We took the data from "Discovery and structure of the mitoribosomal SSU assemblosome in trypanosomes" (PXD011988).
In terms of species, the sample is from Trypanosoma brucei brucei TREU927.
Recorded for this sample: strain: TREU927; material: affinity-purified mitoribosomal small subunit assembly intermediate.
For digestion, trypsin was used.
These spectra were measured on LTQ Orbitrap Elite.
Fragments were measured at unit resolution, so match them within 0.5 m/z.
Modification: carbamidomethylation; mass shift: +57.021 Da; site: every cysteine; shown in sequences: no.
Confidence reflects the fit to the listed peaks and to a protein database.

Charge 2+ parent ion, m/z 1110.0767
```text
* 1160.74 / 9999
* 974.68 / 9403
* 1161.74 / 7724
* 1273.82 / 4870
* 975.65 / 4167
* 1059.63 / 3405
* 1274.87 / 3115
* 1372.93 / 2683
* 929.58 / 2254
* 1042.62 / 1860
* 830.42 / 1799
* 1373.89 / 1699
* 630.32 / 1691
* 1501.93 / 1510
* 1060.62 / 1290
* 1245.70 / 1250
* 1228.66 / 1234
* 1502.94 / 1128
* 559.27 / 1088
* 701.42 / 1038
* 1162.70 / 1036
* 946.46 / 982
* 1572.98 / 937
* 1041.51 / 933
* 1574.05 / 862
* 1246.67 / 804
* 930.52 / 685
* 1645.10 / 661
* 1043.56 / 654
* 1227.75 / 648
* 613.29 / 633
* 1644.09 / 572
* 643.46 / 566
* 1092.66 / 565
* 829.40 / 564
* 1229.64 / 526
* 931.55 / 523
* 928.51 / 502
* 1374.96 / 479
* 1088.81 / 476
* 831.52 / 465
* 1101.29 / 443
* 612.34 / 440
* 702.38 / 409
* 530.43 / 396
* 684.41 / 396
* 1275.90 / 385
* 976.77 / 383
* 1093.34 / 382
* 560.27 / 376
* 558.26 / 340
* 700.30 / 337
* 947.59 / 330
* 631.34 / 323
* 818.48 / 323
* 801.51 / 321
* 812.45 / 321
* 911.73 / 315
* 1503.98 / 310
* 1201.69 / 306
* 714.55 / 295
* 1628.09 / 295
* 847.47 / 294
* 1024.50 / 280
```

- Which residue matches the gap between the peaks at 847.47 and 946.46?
  The gap equals 98.99 and corresponds to valine (V), which has a residue mass of 99.07.

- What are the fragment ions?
  1160.74 y9; 974.68 y8; 1161.74 y9 iso1; 1273.82 y10; 975.65 y8 iso1; 1059.63 b10; 1274.87 y10 iso1; 1372.93 y11; 929.58 b9-NH3; 1042.62 b10-NH3; 830.42 b8-NH3; 1373.89 y11 iso1; 630.32 b6-NH3; 1501.93 y12; 1060.62 b10 iso1; 1245.70 b11; 1228.66 b11-NH3; 1502.94 y12 iso1; 559.27 b5-NH3; 701.42 b7-NH3; 946.46 b9; 1572.98 y13; 1041.51 b10-H2O; 1574.05 y13 iso1; 1246.67 b11 iso1; 930.52 b9-NH3 iso1; 1645.10 y14 iso1; 1043.56 b10-NH3 iso1; 1227.75 b11-H2O; 1644.09 y14; 643.46 y5; 829.40 b8-H2O; 1229.64 b11-NH3 iso1; 928.51 b9-H2O; 831.52 b8-NH3 iso1; 1101.29 parent-H2O^2; 702.38 b7-NH3 iso1; 530.43 y4; 560.27 b5-NH3 iso1; 558.26 b5-H2O; 947.59 b9 iso1; 631.34 b6-NH3 iso1; 714.55 y6; 847.47 b8

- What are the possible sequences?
  QFGNEAAEVIWPYALLLER
Confidence: confident

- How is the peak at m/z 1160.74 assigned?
  m/z 1160.74 is assigned as y9, that is, the last 9 residues (WPYALLLER), charge 1+.

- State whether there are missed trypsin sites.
  Count: 0.